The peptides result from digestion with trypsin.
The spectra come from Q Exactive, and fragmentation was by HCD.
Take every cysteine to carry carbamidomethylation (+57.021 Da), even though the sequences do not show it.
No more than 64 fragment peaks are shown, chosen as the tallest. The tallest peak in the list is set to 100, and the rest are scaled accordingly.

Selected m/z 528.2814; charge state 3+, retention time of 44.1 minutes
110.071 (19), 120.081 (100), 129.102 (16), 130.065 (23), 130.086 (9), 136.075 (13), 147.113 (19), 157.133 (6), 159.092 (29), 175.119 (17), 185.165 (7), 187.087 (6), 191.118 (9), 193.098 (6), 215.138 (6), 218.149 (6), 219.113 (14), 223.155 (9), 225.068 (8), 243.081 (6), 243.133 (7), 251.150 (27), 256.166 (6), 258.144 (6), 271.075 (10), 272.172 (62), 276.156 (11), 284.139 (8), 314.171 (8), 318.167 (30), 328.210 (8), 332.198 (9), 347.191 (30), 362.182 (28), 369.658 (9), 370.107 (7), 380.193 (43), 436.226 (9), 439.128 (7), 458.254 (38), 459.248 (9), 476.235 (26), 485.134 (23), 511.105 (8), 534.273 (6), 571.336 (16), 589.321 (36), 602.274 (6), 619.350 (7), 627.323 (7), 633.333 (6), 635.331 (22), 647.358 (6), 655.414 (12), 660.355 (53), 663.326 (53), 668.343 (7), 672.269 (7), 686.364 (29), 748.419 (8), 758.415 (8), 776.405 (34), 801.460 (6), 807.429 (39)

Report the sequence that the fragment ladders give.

The precursor m/z of 528.2814 at charge 3+ translates to a neutral mass of 1581.822 Da.

The y-ion series, read from the C-terminus, with a start of 19.018 (water plus a proton):
y1 147.113: +128.095 = K
y2 276.156: +129.043 = E
y3 347.191: +71.035 = A
y4 476.235: +129.044 = E
y5 589.321: +113.086 = L/I
y6 660.355: +71.034 = A
y7 807.429: +147.074 = F
From the final y ion to the full peptide (MH+): 775.40 = a gap, not read here

b series, N-terminal end first, starting from the mass of a proton (1.007):
b2 251.150: +250.143 = a gap (could be H + L/I, in either order)
b3 380.193: +129.043 = E
b5 663.326: +283.133 = a gap (could be P + W, in either order)
b6 776.405: +113.079 = L/I

That gives (250.143 Da)E(283.133 Da)LFALEAEK; these steps do not settle the rest. Read L as L or I.

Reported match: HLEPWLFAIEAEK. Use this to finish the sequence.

250.143 Da is HL, whose residues add up to 250.143.
283.133 Da is PW, whose residues add up to 283.132.
Its calculated mass is 1581.819 Da, and the precursor gives 1581.822.

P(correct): 99%
What each peak is:
m/z 110.071: immonium H
m/z 120.081: immonium F
m/z 129.102: y1-H2O
m/z 130.086: y1-NH3
m/z 147.113: y1
m/z 159.092: immonium W
m/z 191.118: int. FA-CO
m/z 215.138: int. LE-CO
m/z 219.113: int. FA
m/z 223.155: a2
m/z 243.133: int. LE
m/z 251.150: b2
m/z 258.144: y2-H2O
m/z 276.156: y2
m/z 284.139: int. PW
m/z 314.171: int. AIE
m/z 332.198: int. LFA
m/z 347.191: y3
m/z 362.182: b3-H2O
m/z 380.193: b3
m/z 476.235: y4
m/z 589.321: y5
m/z 635.331: a5
m/z 660.355: y6
m/z 663.326: b5
m/z 776.405: b6
m/z 807.429: y7